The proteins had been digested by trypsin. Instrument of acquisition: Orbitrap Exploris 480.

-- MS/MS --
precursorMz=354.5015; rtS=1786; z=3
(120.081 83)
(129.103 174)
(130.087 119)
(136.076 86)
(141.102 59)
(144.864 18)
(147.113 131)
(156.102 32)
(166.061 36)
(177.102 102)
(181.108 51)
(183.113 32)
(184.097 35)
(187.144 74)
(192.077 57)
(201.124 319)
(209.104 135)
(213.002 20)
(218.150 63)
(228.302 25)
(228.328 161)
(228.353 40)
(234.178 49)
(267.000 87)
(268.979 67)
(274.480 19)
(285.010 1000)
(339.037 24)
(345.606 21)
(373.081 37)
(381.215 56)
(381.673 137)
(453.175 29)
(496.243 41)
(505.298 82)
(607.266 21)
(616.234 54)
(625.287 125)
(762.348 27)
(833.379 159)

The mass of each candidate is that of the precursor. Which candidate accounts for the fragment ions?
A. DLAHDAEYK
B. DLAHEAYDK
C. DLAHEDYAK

C, which is DLAHEDYAK.

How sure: secure, 99%
Assigned peaks: 129.103 is y1-H2O, 130.087 is y1-NH3, 136.076 is Y immonium, 147.113 is y1, 201.124 is a2, 218.150 is y2, 381.215 is y3, 381.673 is y6++, 453.175 is int(AHED), 496.243 is y4, 607.266 is y5-H2O, 625.287 is y5, 762.348 is y6, 833.379 is y7